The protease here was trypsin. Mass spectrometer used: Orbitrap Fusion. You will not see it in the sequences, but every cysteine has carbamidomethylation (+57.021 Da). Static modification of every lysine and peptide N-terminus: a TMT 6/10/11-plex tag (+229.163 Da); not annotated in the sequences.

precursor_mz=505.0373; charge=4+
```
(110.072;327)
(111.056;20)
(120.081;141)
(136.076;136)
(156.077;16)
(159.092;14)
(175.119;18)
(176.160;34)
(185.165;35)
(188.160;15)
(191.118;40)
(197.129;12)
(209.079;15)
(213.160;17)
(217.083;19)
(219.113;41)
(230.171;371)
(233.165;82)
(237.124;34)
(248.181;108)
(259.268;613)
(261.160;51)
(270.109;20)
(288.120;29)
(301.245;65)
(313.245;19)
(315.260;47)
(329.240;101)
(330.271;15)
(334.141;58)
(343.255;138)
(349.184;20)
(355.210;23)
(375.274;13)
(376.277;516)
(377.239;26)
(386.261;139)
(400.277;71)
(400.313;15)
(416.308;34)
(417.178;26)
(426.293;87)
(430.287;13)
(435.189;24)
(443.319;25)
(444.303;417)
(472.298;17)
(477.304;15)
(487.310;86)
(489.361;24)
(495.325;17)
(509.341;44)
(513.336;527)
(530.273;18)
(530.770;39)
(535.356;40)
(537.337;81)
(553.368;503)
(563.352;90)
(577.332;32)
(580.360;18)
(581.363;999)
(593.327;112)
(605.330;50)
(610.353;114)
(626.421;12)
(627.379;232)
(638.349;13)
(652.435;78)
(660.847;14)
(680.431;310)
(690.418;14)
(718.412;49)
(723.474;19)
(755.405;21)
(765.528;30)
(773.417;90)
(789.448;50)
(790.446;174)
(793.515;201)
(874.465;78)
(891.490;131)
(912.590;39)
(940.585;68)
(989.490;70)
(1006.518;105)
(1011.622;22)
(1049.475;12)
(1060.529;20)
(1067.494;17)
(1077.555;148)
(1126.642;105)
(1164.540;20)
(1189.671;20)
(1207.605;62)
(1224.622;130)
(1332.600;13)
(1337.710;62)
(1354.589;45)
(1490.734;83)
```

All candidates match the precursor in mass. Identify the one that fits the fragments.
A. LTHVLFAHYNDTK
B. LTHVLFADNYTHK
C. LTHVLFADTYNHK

Answer: C

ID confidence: 99%
What each peak is: 110.07 -> immonium H | 120.08 -> immonium F | 136.08 -> immonium Y | 185.17 -> internal-VL-28 | 191.12 -> internal-FA-28 | 213.16 -> internal-VL | 217.08 -> internal-DT | 219.11 -> internal-FA | 230.17 -> intact tag | 233.17 -> internal-LF-28 | 261.16 -> internal-LF | 270.11 -> internal-ADT-18 | 288.12 -> internal-ADT | 315.26 -> a1 | 334.14 -> internal-FAD | 343.26 -> b1 | 376.28 -> y1 | 416.31 -> a2 | 426.29 -> b2-18 | 435.19 -> internal-FADT | 444.30 -> b2 | 495.33 -> y2-18 | 513.34 -> y2 | 530.27 -> y7-18^2 | 530.77 -> y7-17^2 | 553.37 -> a3 | 563.35 -> b3-18 | 581.36 -> b3 | 610.35 -> y3-17 | 627.38 -> y3 | 652.44 -> a4 | 660.85 -> y9-17^2 | 680.43 -> b4 | 773.42 -> y4-17 | 790.45 -> y4 | 793.52 -> b5 | 874.47 -> y5-17 | 891.49 -> y5 | 912.59 -> a6 | 940.59 -> b6 | 989.49 -> y6-17 | 1006.52 -> y6 | 1011.62 -> b7 | 1060.53 -> y7-17 | 1077.56 -> y7 | 1126.64 -> b8 | 1207.61 -> y8-17 | 1224.62 -> y8 | 1337.71 -> y9